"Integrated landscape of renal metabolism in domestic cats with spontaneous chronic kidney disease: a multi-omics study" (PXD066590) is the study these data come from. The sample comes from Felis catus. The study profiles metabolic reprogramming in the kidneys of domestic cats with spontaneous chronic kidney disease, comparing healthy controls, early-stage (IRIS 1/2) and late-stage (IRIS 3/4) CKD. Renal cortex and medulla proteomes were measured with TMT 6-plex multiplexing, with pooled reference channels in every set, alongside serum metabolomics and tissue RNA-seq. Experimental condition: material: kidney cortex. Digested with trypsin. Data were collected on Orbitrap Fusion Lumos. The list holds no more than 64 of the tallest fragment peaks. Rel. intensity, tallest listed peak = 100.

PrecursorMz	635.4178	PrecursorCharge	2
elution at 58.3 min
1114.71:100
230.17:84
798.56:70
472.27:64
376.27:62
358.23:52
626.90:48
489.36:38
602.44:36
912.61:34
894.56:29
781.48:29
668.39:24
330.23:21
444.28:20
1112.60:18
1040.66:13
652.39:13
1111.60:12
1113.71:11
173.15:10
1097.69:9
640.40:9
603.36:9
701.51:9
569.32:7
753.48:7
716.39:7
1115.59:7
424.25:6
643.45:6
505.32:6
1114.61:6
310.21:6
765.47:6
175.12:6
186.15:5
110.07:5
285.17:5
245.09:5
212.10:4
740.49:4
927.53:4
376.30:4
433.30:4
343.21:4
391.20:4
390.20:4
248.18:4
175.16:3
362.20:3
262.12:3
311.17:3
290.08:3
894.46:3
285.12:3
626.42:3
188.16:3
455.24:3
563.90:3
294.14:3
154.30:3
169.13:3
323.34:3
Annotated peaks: 376.27 is y1 | 489.36 is y2 | 602.44 is y3 | 701.51 is y4 | 798.56 is y5 | 912.61 is y6 | 358.23 is b1 | 472.27 is b2 | 569.32 is b3 | 668.39 is b4 | 781.48 is b5 | 894.56 is b6 | 455.24 is b2-NH3 | 330.23 is a1 | 444.28 is a2 | 640.40 is a4 | 753.48 is a5 | 626.42 is precursor-H2O^2 | 626.90 is precursor-NH3^2 | 212.10 is NP internal | 310.21 is PVL internal | 311.17 is NPV internal | 424.25 is NPVL internal | 230.17 is whole tag
What it could be:
1. (+229.16)-QNPVLLK(+229.16) - 55%
2. (+229.16)-QNPLVLK(+229.16) - 20%
3. anything else - 25%
The order of two neighbouring residues is in doubt.